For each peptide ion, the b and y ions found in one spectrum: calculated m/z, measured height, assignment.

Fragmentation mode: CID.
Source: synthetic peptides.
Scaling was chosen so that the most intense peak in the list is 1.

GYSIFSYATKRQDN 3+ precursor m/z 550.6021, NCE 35
221.092;0.137 "b2"
308.124;0.050 "b3"
376.146;0.012 "y3"
416.717;0.012 "y7++"
421.208;0.038 "b4"
498.249;0.050 "y8++"
532.247;0.062 "y4"
541.765;0.088 "y9++"
568.277;0.012 "b5"
615.299;0.712 "y10++"
671.841;0.162 "y11++"
701.859;0.012 "b12++"
715.357;1.000 "y12++"
759.373;0.100 "b13++"

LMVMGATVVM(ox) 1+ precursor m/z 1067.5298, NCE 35
465.238;0.162 "y4"
475.241;0.027 "b4"
532.262;0.027 "b5"
536.275;0.054 "y5"
593.296;0.162 "y6"
603.299;0.135 "b6"
704.347;0.297 "b7"
724.337;0.270 "y7"
803.415;1.000 "b8"
823.405;0.162 "y8"
902.484;0.865 "b9"

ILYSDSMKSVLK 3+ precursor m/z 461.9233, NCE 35
227.175;0.080 "b2"
497.766;0.020 "y9++"
579.297;1.000 "y10++"
635.839;0.110 "y11++"

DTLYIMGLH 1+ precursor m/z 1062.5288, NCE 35
326.182;0.140 "y3"
330.166;0.040 "b3"
457.223;0.400 "y4"
493.229;0.160 "b4"
570.307;0.290 "y5"
606.313;0.180 "b5"
733.370;0.230 "y6"
737.354;0.120 "b6"
794.375;0.920 "b7"
846.454;0.170 "y7"
907.459;1.000 "b8"
947.502;0.550 "y8"

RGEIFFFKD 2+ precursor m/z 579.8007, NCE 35
262.140;0.100 "y2"
343.172;0.030 "b3"
409.208;0.080 "y3"
456.257;0.060 "b4"
513.282;0.030 "b8++"
556.277;0.050 "y4"
603.325;0.160 "b5"
703.345;0.030 "y5"
750.393;0.560 "b6"
816.429;0.020 "y6"
897.462;1.000 "b7"
1025.557;0.010 "b8"